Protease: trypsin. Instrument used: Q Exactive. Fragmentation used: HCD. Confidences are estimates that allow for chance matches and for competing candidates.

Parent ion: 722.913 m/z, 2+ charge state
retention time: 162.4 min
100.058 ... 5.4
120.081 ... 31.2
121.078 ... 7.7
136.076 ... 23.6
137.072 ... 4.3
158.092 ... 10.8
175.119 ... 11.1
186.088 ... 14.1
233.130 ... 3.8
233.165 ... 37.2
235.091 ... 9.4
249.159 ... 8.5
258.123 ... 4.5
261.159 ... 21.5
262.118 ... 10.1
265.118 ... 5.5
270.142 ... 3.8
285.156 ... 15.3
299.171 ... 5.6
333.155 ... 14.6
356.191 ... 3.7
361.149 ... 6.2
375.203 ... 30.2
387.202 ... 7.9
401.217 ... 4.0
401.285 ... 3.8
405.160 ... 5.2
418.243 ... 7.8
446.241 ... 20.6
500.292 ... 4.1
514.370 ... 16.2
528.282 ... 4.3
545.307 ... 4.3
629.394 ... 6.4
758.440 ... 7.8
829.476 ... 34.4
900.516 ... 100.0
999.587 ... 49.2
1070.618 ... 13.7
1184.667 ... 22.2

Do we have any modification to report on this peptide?
The answer is no.

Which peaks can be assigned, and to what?
175.119 -> y1; 401.285 -> y3; 514.370 -> y4; 629.394 -> y5; 758.440 -> y6; 829.476 -> y7; 900.516 -> y8; 999.587 -> y9; 500.292 -> y9(2+); 1070.618 -> y10; 1184.667 -> y11; 261.159 -> b2; 375.203 -> b3; 446.241 -> b4; 545.307 -> b5; 158.092 -> y1-17; 528.282 -> b5-17; 233.165 -> a2; 418.243 -> a4; 186.088 -> internal NA; 262.118 -> internal FN; 285.156 -> internal NAV; 333.155 -> internal FNA; 356.191 -> internal NAVA; 120.081 -> immonium F

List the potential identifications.
LFNAVAAEDLIIR
Confidence in the match: very strong, 99%

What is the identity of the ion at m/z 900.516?
m/z 900.516, ion y8, the last 8 residues (AAEDLIIR), charge 1+.

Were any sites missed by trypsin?
No site was missed.